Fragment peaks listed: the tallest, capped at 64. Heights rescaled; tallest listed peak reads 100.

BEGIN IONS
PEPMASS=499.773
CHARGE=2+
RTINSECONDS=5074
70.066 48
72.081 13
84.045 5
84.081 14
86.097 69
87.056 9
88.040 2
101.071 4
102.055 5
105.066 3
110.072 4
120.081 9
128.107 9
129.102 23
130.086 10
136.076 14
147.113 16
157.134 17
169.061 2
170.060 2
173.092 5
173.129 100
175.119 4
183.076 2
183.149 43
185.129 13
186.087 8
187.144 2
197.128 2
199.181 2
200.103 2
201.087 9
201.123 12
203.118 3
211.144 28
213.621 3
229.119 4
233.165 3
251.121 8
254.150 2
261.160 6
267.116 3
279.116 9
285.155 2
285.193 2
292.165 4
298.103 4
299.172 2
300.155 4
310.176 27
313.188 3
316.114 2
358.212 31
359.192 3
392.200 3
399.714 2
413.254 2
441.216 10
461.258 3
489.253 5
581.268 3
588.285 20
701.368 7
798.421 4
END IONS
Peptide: SIPIFMYK
Chance of being right: 99%
Elemental formula: C49H75N9O11S
Monoisotopic mass: 997.5307 Da
Share of listed intensity explained: 75%
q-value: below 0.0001
Measured neutral mass: 997.531 Da
Order not shown by the fragments: S1-I2
Explained peaks: 70.07 imm(P), 84.08 imm(K-NH3), 86.10 imm(L/I), 120.08 imm(F), 129.10 y1-H2O, 130.09 y1-NH3, 136.08 imm(Y), 147.11 y1, 173.13 a2, 183.15 internal IP-CO, 201.12 b2, 211.14 internal IP, 233.17 internal IF-CO, 251.12 internal FM-CO, 261.16 internal IF, 279.12 internal FM, 292.17 y2-H2O, 310.18 y2, 358.21 internal PIF, 392.20 internal IFM, 399.71 y6^2+, 441.22 y3, 489.25 internal PIFM, 588.29 y4, 701.37 y5, 798.42 y6

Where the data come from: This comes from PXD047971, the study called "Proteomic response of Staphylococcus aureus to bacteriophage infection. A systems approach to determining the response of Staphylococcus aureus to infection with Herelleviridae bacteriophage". Organism(s): Staphylococcus aureus. Sample conditions: strain: SA191REV (sequence type 239); material: cells; medium: LB. The protease used was trypsin. For these measurements the instrument was Q Exactive HF.